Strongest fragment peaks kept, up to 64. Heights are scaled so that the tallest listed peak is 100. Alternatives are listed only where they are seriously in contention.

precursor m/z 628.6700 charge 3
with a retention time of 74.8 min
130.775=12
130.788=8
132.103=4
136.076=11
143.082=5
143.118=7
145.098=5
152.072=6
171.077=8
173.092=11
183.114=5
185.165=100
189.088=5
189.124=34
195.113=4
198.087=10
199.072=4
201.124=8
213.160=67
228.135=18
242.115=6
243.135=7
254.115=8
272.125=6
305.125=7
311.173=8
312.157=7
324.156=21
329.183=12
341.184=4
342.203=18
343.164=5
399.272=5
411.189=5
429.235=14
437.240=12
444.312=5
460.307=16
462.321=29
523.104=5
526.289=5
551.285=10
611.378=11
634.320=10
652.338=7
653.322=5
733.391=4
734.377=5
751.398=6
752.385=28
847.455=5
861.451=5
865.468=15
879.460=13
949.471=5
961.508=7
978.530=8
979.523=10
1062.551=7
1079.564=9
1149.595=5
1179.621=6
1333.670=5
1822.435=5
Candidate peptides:
1. VIESPPEINTVQVTSTAV [0.99]
Calculated monoisotopic mass: 1882.9888 Da
Intensity explained: 62%
From protein: Kappa-casein (CSN3, P02668)
Protein's organism: Bos taurus
Neutral mass: 1882.988 Da
Residues the ladder does not order: V1-I2, P6-E7, N9-V11, Q12-T16, A17-V18
Ion assignments: [(145.098, "TA-28 internal"), (171.077, "TS-18 internal"), (173.092, "TA internal"), (183.114, "TV-18 internal"), (185.165, "a2"), (189.088, "TS internal"), (189.124, "y2"), (195.113, "PP internal"), (201.124, "TV internal"), (213.160, "b2"), (228.135, "IN internal"), (243.135, "IE internal"), (311.173, "INT-18 internal"), (324.156, "PPE internal"), (329.183, "INT internal"), (342.203, "b3"), (411.189, "ESPP internal"), (429.235, "b4"), (437.240, "PPEI internal"), (526.289, "b5"), (551.285, "PPEIN internal"), (734.377, "b7-18"), (752.385, "b7"), (847.455, "b8-18"), (865.468, "b8"), (961.508, "b9-18"), (1062.551, "b10-18"), (1179.621, "b11")]

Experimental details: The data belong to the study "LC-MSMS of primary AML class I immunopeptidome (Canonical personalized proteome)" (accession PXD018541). The sample material stems from Homo sapiens. Proteolytic digestion was not part of the sample preparation. Analysis was carried out on Q Exactive HF.